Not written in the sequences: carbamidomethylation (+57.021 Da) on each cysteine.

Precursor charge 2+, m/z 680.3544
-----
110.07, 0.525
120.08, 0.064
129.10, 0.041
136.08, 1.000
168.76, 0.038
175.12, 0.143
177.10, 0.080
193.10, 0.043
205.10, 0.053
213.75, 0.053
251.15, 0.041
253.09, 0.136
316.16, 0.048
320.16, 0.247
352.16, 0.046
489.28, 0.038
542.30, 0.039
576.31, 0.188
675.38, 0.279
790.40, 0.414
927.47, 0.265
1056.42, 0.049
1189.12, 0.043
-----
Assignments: Imm-Y = 136.08; Imm-H = 110.07; y8 = 790.40; y7 = 675.38; y9 = 927.47; b3 = 320.16; y6 = 576.31; int(HD) = 253.09; y3-NH3 = 316.16; int(HDV) = 352.16; a2 = 129.10; int(LH) = 251.15; y5 = 489.28
Candidate peptides:
- VGYLHDVSGVTRG (0.99)
Precursor mass error: -0.0 ppm
Intensity explained: 84%
Bond coverage: 6 of 12
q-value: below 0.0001

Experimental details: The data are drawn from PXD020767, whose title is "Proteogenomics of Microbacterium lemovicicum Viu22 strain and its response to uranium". The sample under study is from Microbacterium sp. LEw-1055. Digestion enzyme: trypsin. Which instrument? Q Exactive HF.